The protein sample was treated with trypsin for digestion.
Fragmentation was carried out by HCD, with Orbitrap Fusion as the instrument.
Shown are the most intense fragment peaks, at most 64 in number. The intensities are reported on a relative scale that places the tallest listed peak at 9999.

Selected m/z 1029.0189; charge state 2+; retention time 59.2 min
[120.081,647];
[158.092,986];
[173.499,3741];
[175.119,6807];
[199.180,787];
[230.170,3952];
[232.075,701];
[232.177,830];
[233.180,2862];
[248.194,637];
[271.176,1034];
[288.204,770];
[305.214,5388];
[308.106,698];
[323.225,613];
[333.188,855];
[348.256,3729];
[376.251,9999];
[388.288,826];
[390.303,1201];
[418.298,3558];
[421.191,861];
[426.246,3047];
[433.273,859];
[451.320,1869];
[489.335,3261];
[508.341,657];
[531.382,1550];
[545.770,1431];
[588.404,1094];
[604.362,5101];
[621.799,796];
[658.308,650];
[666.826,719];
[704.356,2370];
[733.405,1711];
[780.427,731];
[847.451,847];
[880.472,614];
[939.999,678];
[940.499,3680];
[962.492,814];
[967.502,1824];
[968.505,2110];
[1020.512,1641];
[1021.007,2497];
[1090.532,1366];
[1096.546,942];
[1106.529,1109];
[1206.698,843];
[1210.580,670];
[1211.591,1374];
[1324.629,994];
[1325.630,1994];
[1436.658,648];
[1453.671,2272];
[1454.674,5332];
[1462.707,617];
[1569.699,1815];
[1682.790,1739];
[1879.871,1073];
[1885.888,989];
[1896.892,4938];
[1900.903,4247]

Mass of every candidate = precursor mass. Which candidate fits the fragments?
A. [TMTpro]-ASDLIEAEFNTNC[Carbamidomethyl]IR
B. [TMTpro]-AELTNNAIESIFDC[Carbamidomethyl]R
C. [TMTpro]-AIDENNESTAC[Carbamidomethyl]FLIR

C, sequence [TMTpro]-AIDENNESTAC[Carbamidomethyl]FLIR. Matched b and y ions: 3 for A, 2 for B and 14 for C.

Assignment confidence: 0.99
Peaks accounted for: {"y(1)": 175.12, "y(2)": 288.20, "y(7)": 880.47, "y(8)": 967.50, "y(9)": 1096.55, "y(10)": 1210.58, "y(11)": 1324.63, "y(12)": 1453.67, "b(1)": 376.25, "b(2)": 489.34, "b(3)": 604.36, "b(4)": 733.41, "b(5)": 847.45, "b(7)": 1090.53, "y(1)-NH3": 158.09, "y(2)-NH3": 271.18, "y(12)-NH3": 1436.66, "a(1)": 348.26, "prec-NH3++": 1020.51, "int. C[Carbamidomethyl]FL": 421.19, "imm. F": 120.08, "intact tag": 305.21, "y(8) 13C": 968.51, "prec-NH3++ 13C": 1021.01}